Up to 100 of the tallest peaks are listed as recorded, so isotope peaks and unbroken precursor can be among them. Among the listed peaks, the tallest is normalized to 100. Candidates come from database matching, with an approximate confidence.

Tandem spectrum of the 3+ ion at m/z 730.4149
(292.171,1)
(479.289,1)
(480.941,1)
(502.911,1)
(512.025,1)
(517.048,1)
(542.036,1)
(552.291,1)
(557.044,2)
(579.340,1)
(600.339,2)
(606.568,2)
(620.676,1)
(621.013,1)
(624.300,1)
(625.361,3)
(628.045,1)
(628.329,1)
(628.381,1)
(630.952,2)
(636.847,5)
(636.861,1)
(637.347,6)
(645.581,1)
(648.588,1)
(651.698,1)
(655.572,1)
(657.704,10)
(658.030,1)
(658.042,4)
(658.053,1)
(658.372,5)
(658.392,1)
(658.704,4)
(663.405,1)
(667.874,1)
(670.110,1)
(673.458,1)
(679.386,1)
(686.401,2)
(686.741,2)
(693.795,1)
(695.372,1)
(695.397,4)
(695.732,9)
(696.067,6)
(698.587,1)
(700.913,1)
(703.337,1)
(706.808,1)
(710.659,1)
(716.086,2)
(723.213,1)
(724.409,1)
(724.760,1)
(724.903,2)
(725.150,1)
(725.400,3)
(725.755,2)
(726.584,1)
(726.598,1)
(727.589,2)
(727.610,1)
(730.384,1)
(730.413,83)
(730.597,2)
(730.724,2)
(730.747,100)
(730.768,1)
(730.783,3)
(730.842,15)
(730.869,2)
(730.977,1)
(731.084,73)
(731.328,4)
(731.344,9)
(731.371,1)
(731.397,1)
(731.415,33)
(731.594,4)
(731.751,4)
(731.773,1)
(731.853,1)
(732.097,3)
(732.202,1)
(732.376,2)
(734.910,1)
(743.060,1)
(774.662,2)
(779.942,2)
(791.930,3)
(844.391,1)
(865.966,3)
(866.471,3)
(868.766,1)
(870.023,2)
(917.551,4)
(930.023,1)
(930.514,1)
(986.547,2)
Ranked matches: {"SDLHAHKLRVDPVNFKLLS": 0.90}
Formula: C99H161N29O27
Calculated monoisotopic mass: 2188.2117 Da
Error: +5.1 ppm
Intensity explained: 41%
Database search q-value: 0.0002
Order not fixed by the main ion series: S1-K7, L8-V10, P12-V13, F15-S19
Fragment assignments: 579.340 -> b10++, 628.329 -> b11-NH3++, 636.847 -> b11++, 637.347 -> b11++ isotope, 700.913 -> y12++, 724.409 -> p-H2O+++, 730.413 -> p+++, 730.747 -> p+++ isotope, 734.910 -> b13++, 791.930 -> b14++, 917.551 -> y8

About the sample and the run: The sample was obtained from Mus musculus. Recorded for this sample: material: liver; extract: endogenous peptide extract. Digestion protocol: none (no protease). These spectra were measured on timsTOF HT.